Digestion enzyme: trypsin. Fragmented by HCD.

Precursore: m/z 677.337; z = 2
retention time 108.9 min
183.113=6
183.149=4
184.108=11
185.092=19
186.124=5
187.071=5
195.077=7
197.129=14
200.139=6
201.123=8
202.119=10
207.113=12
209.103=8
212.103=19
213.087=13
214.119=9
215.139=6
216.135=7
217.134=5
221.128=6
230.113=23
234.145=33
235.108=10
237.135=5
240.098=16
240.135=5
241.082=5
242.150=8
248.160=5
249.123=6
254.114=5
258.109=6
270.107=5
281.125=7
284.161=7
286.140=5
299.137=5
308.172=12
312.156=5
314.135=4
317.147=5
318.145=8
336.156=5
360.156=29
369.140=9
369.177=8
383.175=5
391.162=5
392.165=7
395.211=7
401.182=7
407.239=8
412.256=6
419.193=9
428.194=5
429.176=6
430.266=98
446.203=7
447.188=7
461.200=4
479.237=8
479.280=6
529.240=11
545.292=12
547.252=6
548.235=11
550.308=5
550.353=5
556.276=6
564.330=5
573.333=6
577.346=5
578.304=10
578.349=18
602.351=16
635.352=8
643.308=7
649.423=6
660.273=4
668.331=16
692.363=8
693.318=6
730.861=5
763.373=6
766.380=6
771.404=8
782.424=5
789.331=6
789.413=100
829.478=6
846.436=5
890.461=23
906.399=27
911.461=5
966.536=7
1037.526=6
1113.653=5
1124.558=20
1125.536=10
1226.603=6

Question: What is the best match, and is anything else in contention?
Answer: QTSFTPFDPVSK - near certain, 99%

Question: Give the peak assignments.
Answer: 197.129 internal-PV | 202.119 a2 | 207.113 internal-SF-CO | 212.103 b2-H2O | 213.087 b2-NH3 | 216.135 y2-H2O | 221.128 internal-FT-CO | 230.113 b2 | 234.145 y2 | 235.108 internal-SF | 249.123 internal-FT | 284.161 internal-PVS | 299.137 b3-H2O | 312.156 internal-DPV | 317.147 b3 | 318.145 internal-TSF-H2O | 336.156 internal-TSF | 360.156 internal-PFD | 395.211 y7 2+ | 412.256 y4-H2O | 430.266 y4 | 446.203 b4-H2O | 447.188 b4-NH3 | 461.200 internal-TPFD | 545.292 y5 | 547.252 b5-H2O | 548.235 b5-NH3 | 556.276 internal-PFDPV | 643.308 internal-PFDPVS | 668.331 precursor-H2O 2+ | 692.363 y6 | 771.404 y7-H2O | 789.413 y7 | 890.461 y8 | 906.399 b8-H2O | 1037.526 y9 | 1124.558 y10